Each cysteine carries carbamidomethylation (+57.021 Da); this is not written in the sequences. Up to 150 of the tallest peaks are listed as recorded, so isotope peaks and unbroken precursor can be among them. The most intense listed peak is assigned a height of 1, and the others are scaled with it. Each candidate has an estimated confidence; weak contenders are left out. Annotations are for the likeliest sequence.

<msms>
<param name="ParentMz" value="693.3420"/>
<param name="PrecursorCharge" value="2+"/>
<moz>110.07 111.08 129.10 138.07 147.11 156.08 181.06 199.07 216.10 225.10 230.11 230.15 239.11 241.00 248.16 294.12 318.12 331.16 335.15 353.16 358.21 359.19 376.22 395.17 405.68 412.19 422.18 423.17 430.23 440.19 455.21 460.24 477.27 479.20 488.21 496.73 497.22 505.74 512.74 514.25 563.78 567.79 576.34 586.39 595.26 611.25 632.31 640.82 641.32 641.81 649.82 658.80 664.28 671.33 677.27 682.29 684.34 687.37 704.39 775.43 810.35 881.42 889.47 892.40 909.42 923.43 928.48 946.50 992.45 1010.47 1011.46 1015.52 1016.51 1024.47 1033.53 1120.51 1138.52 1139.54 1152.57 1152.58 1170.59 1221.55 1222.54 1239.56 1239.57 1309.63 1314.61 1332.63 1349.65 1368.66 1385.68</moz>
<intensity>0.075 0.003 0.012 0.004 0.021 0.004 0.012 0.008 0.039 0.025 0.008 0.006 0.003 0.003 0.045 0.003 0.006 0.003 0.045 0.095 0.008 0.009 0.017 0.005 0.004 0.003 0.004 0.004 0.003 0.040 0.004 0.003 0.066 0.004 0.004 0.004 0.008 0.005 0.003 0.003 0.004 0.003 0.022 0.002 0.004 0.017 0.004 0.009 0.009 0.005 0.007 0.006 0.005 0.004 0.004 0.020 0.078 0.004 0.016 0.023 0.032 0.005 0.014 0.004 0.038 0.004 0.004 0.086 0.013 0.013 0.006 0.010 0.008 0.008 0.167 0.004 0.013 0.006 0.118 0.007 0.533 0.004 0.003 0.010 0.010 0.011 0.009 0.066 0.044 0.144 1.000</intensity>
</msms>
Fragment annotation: 147.11 -> y1 | 248.16 -> y2 | 376.22 -> y3 | 477.27 -> y4 | 576.34 -> y5 | 704.39 -> y6 | 775.43 -> y7 | 889.47 -> y8 | 946.50 -> y9 | 1033.53 -> y10 | 1170.59 -> y11 | 649.82 -> y12++ | 216.10 -> b2 | 353.16 -> b3 | 440.19 -> b4 | 497.22 -> b5 | 611.25 -> b6 | 682.29 -> b7 | 810.35 -> b8 | 405.68 -> b8++ | 909.42 -> b9 | 455.21 -> b9++ | 1010.47 -> b10 | 505.74 -> b10++ | 1138.52 -> b11 | 1239.56 -> b12 | 129.10 -> y1-H2O | 230.15 -> y2-H2O | 358.21 -> y3-H2O | 359.19 -> y3-NH3 | 460.24 -> y4-NH3 | 687.37 -> y6-NH3 | 928.48 -> y9-H2O | 1015.52 -> y10-H2O | 1016.51 -> y10-NH3 | 1152.57 -> y11-H2O | 640.82 -> y12-H2O++ | 641.32 -> y12-NH3++ | 199.07 -> b2-NH3 | 335.15 -> b3-H2O | 422.18 -> b4-H2O | 479.20 -> b5-H2O | 664.28 -> b7-H2O | 992.45 -> b10-H2O | 496.73 -> b10-H2O++ | 1120.51 -> b11-H2O | 412.19 -> a4 | 881.42 -> a9 | 684.34 -> parent-H2O++ | 1385.68 -> parent | 225.10 -> internal-HS | 230.11 -> internal-TQ | 331.16 -> internal-TQT | 430.23 -> internal-VTQT | 110.07 -> imm. H | 111.08 -> imm. H iso1
Proposed peptide: SQHSGNAQVTQTK
Assignment confidence: 0.99
Modified residues: none
Elemental formula: C55H92N20O22
Calculated mass: 1384.6695 Da
Protein match: ATP-dependent RNA helicase DDX1 (DDX1, Q92499)
Residues: 269-281
Species: Homo sapiens
Observed mass: 1384.669 Da
Order taken from the database: none

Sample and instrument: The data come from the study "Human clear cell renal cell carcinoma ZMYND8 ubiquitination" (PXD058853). Species of origin: Homo sapiens. The study asks how the ubiquitin ligase adaptor SPOP modifies ZMYND8 in clear cell renal cell carcinoma and drives mTOR inhibitor resistance. For this dataset, tagged ZMYND8 was co-expressed with ubiquitin and SPOP in 293T cells and immunopurified (anti-HA or anti-Flag) to map ubiquitination sites. Conditions of this sample: strain: HEK293T; material: cell lysate immunoprecipitate; genotype: overexpression of tagged ZMYND8, ubiquitin and SPOP. The digest was prepared with trypsin. Data were collected on LTQ Orbitrap Elite. Fragment m/z values are singly charged equivalents where a charge could be assigned, and as recorded otherwise.